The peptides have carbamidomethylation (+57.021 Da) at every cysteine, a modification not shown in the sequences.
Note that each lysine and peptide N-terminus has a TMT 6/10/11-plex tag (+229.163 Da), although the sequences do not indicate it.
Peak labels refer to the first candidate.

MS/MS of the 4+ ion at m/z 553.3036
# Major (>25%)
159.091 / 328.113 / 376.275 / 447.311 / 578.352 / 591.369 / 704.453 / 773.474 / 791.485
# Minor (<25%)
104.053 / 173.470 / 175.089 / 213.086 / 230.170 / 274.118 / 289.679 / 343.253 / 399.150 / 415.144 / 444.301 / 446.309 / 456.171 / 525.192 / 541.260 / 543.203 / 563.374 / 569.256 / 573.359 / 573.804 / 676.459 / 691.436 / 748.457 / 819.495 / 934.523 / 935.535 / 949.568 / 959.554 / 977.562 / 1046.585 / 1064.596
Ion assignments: 104.05 [immonium M] | 159.09 [immonium W] | 213.09 [internal-PD] | 230.17 [intact tag] | 274.12 [internal-SW] | 289.68 [y3^2] | 328.11 [internal-PDD] | 343.25 [b1] | 376.28 [y1] | 399.15 [internal-PDDA] | 415.14 [internal-SPDD] | 444.30 [b2] | 447.31 [y2] | 456.17 [internal-PDDAG] | 563.37 [a3] | 569.26 [internal-PDDAGI] | 573.36 [b3-H2O] | 573.80 [y9^2] | 578.35 [y3] | 591.37 [b3] | 676.46 [a4] | 691.44 [y4] | 704.45 [b4] | 748.46 [y5] | 773.47 [b5-H2O] | 791.49 [b5] | 819.50 [y6] | 934.52 [y7] | 949.57 [a6] | 959.55 [b6-H2O] | 977.56 [b6] | 1046.59 [b7-H2O] | 1064.60 [b7]
Leading candidate: ITFLSWSPDDAGIMAK
Confidence: high
Mods: only the fixed ones | Elemental formula: C96[13C]8H162N20[15N]2O28S | Calculated mass: 2209.1859 Da | Precursor mass error: -0.3 ppm | Explained intensity: 94% | Taxon: Chaetomium thermophilum | Measured neutral mass: 2209.185 Da

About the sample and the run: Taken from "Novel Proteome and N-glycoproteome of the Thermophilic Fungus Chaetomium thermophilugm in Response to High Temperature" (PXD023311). Material from Thermochaetoides thermophila was analysed. Recorded for this sample: strain: CGMCC 3.17990; material: mycelium; medium: CCM medium; time: 3 days growth; temperature: 30, 50 and 55 °C mixed in one TMT set; fraction: 15. The digest was prepared with trypsin. The instrument was Q Exactive Plus, and the fragmentation method was HCD.